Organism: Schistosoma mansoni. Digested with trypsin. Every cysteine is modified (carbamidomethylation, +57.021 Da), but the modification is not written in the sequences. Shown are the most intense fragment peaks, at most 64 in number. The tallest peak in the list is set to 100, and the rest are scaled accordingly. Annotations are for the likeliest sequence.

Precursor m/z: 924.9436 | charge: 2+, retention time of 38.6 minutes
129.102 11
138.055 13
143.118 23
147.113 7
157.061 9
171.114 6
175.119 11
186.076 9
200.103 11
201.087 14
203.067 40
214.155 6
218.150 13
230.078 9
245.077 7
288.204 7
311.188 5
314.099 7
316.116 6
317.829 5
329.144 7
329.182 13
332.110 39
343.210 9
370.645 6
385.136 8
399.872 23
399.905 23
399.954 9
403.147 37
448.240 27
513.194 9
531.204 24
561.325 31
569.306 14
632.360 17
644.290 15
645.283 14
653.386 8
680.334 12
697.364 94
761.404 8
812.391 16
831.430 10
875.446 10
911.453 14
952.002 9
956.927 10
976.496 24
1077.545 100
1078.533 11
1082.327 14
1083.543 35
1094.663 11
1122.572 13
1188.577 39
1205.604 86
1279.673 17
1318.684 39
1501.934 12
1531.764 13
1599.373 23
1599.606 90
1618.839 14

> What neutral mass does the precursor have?
First m/z − 1.00728, then × 2: 1847.873 Da.

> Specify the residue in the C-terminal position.
Lysine, written K.

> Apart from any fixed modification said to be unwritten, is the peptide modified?
No.

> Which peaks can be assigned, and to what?
y1-H2O = 129.102, y1 = 147.113, internal AQ = 200.103, internal EA = 201.087, b2 = 203.067, y2 = 218.150, internal DE = 245.077, b3-H2O = 314.099, internal DEA = 316.116, internal EAQ = 329.144, y3-H2O = 329.182, b3 = 332.110, b4-H2O = 385.136, b4 = 403.147, y4 = 448.240, b5-H2O = 513.194, b5 = 531.204, y5 = 561.325, y6 = 632.360, b6 = 644.290, y7 = 761.404, y8 = 875.446, y9 = 976.496, y10 = 1077.545, y11-NH3 = 1188.577, y11 = 1205.604, y12 = 1318.684

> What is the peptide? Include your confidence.
SDEAQLQTTNEALTEAK, 0.99
Looks chimeric with: AVNDEGPGEPTRPTAPVTAVDQPEAPR, 3+, precursor 924.46. Ions: b2 = 171.114, y1 = 175.119, y3 = 343.210, y5 = 569.306, y6 = 697.364, y7 = 812.391, y8 = 911.453, y10 = 1083.543, y12 = 1279.673